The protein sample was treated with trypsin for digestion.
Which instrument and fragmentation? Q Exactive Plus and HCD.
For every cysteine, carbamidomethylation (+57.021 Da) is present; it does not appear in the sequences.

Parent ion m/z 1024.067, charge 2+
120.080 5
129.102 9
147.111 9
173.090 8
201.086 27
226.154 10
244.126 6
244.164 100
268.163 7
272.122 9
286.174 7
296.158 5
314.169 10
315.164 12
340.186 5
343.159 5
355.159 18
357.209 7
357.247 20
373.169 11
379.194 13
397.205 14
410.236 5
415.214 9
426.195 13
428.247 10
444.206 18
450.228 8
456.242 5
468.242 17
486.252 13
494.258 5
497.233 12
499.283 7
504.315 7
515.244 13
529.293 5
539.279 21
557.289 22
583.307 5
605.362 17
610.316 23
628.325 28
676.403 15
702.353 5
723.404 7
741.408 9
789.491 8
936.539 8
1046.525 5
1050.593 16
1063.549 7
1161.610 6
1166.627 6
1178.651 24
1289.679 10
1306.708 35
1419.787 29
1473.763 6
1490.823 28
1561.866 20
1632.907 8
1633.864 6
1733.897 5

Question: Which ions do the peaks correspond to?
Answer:
* 244.164 = y2+
* 1306.708 = y11+
* 1419.787 = y12+
* 628.325 = b7+
* 1490.823 = y13+
* 201.086 = b2+
* 1178.651 = y10+
* 610.316 = b7-H2O+
* 557.289 = b6+
* 539.279 = b6-H2O+
* 1561.866 = y14+
* 357.247 = y3+
* 605.362 = y5+
* 468.242 = b5-H2O+
* 1050.593 = y9+
* 676.403 = y6+
* 397.205 = b4-H2O+
* 486.252 = b5+
* 315.164 = internal TAAA
* 1289.679 = y11-NH3+
* 226.154 = y2-H2O+
* 314.169 = b3+
* 415.214 = b4+
* 147.111 = y1+
* 741.408 = b8+
* 129.102 = y1-H2O+
* 173.090 = a2+
* 1632.907 = y15+
* 936.539 = y8+
* 286.174 = a3+
* 723.404 = b8-H2O+
* 504.315 = y4+
* 357.209 = internal AITA
* 244.126 = internal TAA
* 1161.610 = y10-NH3+
* 529.293 = a6+
* 296.158 = b3-H2O+
* 120.080 = F immonium

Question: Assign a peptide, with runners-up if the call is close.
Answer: EAITAAALQQNFLATFIPK [99%]

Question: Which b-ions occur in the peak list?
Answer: b2, b3, b4, b5, b6, b7 and b8.

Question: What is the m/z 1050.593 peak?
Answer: m/z 1050.593 is labelled y9+, which refers to the last 9 residues (NFLATFIPK), charge 1+.